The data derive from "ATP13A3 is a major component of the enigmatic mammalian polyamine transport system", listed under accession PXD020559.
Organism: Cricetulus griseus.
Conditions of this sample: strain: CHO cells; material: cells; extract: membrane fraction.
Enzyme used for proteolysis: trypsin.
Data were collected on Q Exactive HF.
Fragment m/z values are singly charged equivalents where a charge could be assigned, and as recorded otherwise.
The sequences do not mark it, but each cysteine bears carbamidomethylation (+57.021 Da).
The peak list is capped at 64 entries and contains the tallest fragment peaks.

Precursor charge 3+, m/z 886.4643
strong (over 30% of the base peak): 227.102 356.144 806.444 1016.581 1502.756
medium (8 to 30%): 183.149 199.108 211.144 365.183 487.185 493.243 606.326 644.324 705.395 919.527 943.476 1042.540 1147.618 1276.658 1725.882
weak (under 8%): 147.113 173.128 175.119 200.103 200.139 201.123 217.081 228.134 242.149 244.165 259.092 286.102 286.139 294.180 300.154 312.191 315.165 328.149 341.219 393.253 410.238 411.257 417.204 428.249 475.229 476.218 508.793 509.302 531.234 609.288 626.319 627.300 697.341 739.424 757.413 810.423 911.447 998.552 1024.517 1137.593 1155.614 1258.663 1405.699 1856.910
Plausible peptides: {"TDSINILADVLPEEMPITVLQSMK": "99%"}
Formula: C116H197N27O39S2 | Calculated monoisotopic mass: 2656.3703 Da | Mass error: +0.3 ppm | Intensity explained: 85% | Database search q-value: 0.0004 | Neutral mass: 2656.371 Da
Fragment annotation:
| m/z | ion |
|---|---|
| 147.113 | y1 |
| 173.128 | int(SI-CO) |
| 183.149 | int(LP-CO) |
| 199.108 | int(PE-CO) |
| 200.139 | int(IN-CO) |
| 201.123 | int(SI) |
| 211.144 | int(LP) |
| 217.081 | b2 |
| 227.102 | int(PE) |
| 228.134 | int(IN) |
| 242.149 | int(LQ) |
| 259.092 | int(EE) |
| 286.102 | b3-H2O |
| 286.139 | int(ADV) |
| 294.180 | int(PIT-H2O) |
| 300.154 | int(LAD) |
| 312.191 | int(PIT) |
| 315.165 | int(SIN) |
| 341.219 | int(INI) |
| 356.144 | int(PEE) |
| 365.183 | y3 |
| 411.257 | int(PITV) |
| 428.249 | int(SINI) |
| 475.229 | y4-H2O |
| 476.218 | y4-NH3 |
| 487.185 | int(PEEM) |
| 493.243 | y4 |
| 508.793 | y9^2 |
| 606.326 | y5 |
| 626.319 | b6-H2O |
| 627.300 | b6-NH3 |
| 644.324 | b6 |
| 705.395 | y6 |
| 757.413 | b7 |
| 806.444 | y7 |
| 919.527 | y8 |
| 943.476 | b9 |
| 1016.581 | y9 |
| 1042.540 | b10 |
| 1147.618 | y10 |
| 1155.614 | b11 |
| 1276.658 | y11 |
| 1405.699 | y12 |
| 1502.756 | y13 |